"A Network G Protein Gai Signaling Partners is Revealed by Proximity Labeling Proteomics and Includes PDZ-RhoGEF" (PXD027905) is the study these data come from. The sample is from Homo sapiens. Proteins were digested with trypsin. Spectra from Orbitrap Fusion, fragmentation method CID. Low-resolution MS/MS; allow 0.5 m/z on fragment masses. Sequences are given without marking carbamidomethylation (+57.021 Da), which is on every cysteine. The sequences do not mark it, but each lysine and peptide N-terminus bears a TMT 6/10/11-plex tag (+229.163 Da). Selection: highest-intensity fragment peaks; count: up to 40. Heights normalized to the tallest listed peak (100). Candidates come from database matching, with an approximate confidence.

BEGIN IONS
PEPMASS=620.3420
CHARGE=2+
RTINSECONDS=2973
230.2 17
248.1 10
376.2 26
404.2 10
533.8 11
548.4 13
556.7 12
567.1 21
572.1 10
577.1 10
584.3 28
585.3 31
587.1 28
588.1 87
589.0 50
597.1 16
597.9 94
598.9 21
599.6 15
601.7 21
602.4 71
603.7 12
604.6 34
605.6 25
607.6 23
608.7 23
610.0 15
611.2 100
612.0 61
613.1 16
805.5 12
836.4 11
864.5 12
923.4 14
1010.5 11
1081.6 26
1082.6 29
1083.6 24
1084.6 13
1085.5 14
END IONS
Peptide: SSGSGCVK (0.98)
Monoisotopic mass: 1238.6695 Da
Precursor mass error: -0.0 ppm
Share of listed intensity explained: 17%
Bond coverage: 4 of 7
Protein match: Protein FAM185A (FAM185A, Q8N0U4)
Residues: 156-163
Species: Homo sapiens
Measured neutral mass: 1238.669 Da
Residues whose order the peaks leave open: G3-S4, G5-V7
Peak assignments:
376.2: y(1) or a(2)
404.2: b(2)
548.4: b(4)
611.2: precursor-H2O++
836.4: y(6)
864.5: b(7)
923.4: y(7)